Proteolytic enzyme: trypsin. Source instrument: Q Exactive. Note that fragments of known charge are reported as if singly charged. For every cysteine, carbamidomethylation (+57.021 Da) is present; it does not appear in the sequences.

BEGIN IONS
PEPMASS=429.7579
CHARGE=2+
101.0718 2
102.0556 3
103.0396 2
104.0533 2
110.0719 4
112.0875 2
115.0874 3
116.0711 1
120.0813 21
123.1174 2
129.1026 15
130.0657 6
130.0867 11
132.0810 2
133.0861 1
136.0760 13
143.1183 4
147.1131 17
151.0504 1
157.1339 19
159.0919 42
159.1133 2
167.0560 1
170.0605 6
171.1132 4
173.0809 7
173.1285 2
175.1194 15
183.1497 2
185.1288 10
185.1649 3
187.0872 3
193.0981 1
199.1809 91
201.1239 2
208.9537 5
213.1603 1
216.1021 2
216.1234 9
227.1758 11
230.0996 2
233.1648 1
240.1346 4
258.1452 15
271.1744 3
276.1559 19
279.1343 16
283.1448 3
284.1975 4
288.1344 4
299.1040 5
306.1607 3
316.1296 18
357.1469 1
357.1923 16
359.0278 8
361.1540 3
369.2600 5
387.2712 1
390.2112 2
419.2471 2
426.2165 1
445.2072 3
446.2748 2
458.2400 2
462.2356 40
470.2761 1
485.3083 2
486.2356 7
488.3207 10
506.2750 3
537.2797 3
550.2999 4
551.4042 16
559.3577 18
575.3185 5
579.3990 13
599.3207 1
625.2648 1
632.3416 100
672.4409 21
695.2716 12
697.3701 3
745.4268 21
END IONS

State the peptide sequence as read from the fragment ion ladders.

The uncharged mass of the precursor at m/z 429.7579 (2+) is 857.501 Da.

y series (read from the C-terminus; start 19.018, water plus a proton):
y1 147.1131: +128.0953 = K
y2 276.1559: +129.0428 = E
y3 462.2356: +186.0797 = W
y4 575.3185: +113.0829 = L/I
y5 632.3416: +57.0231 = G
y6 745.4268: +113.0852 = L/I
Delta mass, final y ion to intact peptide (MH+): 113.08 = L/I

b series, read from the N-terminus, beginning at a proton (1.007):
b2 227.1758: +226.1685 = tentatively L/I + L/I
b3 284.1975: +57.0217 = G

The matched sequence, LIGIWEK, has a theoretical mass of 857.501 Da. Caveat: nothing in these steps tells L from I.

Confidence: 99%
Fragment assignments:
mz,ion
147.1131,y1
276.1559,y2
462.2356,y3
575.3185,y4
632.3416,y5
745.4268,y6
227.1758,b2
284.1975,b3
129.1026,y1-H2O
130.0867,y1-NH3
258.1452,y2-H2O
445.2072,y3-NH3
199.1809,a2
143.1183,int. IG-CO
171.1132,int. IG
288.1344,int. WE-CO
316.1296,int. WE
357.1923,int. GIW
470.2761,int. IGIW
486.2356,int. GIWE
102.0556,E immonium
159.0919,W immonium